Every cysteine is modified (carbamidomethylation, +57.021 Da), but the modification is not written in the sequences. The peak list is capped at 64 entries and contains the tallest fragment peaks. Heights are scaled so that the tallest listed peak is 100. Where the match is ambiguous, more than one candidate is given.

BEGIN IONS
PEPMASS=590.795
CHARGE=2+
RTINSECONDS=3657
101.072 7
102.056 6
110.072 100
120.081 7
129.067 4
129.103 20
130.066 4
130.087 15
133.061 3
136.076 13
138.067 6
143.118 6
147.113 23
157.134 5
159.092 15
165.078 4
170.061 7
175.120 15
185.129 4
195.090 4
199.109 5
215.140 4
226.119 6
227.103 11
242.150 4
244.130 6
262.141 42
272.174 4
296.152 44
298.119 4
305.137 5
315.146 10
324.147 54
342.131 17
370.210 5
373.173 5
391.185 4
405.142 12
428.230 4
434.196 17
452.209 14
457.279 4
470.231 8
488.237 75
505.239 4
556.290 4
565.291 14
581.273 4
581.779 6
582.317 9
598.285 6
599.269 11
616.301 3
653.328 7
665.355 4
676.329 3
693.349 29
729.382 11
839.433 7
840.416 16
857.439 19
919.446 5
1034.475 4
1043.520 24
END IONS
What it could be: {"HWQLQPEDK": "very high"}
Modified residues: none | Calculated mass: 1179.5673 Da | Protein: Integrin alpha-6 (ITGA6, P23229) | Residues: 51-59
Identified fragments:
immonium Q 101.072
immonium E 102.056
immonium H 110.072
y1-18 129.103
y1-17 130.087
y1 147.113
immonium W 159.092
int PE-28 199.109
int QP 226.119
int PE 227.103
int QL 242.150
y2-18 244.130
y2 262.141
a2 296.152
int WQ 315.146
b2 324.147
int PED 342.131
int QLQ 370.210
y3-18 373.173
y3 391.185
int WQL 428.230
b3-18 434.196
b3 452.209
y4-18 470.231
y4 488.237
int WQLQ 556.290
b4 565.291
y5-18 598.285
y5-17 599.269
y5 616.301
a5 665.355
b5-17 676.329
b5 693.349
y6 729.382
y7-18 839.433
y7-17 840.416
y7 857.439
b7 919.446
b8 1034.475
y8 1043.520

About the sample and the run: organism=Homo sapiens. Sample details: material: colorectal tissue, microdissected cells (FFPE); clinical group: cancer. How were the ions fragmented? By HCD.